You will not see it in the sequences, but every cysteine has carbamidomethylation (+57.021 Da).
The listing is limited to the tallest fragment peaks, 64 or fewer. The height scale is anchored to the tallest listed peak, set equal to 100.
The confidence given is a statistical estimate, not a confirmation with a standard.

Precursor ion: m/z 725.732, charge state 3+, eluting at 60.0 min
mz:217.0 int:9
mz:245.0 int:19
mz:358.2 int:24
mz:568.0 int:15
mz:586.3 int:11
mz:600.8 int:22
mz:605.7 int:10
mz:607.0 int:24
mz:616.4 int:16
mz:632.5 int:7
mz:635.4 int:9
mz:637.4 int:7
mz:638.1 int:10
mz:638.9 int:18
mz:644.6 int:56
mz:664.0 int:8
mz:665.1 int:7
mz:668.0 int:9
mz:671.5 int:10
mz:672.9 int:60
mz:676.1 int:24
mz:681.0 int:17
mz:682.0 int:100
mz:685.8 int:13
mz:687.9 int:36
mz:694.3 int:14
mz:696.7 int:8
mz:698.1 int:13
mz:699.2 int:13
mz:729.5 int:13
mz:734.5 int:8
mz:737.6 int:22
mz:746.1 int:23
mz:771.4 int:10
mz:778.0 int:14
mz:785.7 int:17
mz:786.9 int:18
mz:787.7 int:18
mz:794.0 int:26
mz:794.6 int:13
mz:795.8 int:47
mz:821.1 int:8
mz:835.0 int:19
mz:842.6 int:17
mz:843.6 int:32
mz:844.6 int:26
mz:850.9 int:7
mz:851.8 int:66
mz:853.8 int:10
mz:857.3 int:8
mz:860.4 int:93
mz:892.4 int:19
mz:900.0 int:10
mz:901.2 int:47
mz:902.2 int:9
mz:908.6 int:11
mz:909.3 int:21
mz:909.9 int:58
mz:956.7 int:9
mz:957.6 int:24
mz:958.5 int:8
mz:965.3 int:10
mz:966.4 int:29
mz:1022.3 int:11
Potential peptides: {"DELVEVKGSERKAVFKNLN": 0.99}
Chemical formula: C95H159N27O31 | Theoretical neutral mass: 2174.1695 Da | Explained intensity: 42% | Source protein: Sulfide:quinone oxidoreductase, mitochondrial (hmt2, O94284) | Organism: Schizosaccharomyces pombe | Observed mass: 2174.174 Da
Annotation:
m/z 245.0: b2+
m/z 358.2: b3+
m/z 586.3: b5+
m/z 635.4: y5+
m/z 644.6: y17+++ or y11-H2O++
m/z 682.0: y12++ or b18+++
m/z 685.8: b12++
m/z 687.9: y18+++
m/z 734.5: y6+
m/z 746.1: y13++
m/z 795.8: y14++
m/z 850.9: y15-H2O++
m/z 860.4: y15++
m/z 908.6: b16++
m/z 909.9: y16++
m/z 957.6: b9+
m/z 958.5: b9+ iso1
m/z 966.4: y17++

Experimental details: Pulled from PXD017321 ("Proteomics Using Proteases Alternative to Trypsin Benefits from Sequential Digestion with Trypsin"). The sample analysed here came from Schizosaccharomyces pombe OY26. Sample details: strain: oy26; material: whole cell lysate; extract: in-gel digest with AspN. The peptides result from digestion with Asp-N. Instrument: LTQ Orbitrap Elite; fragmentation: CID. Fragments were measured at unit resolution, so match them within 0.5 m/z.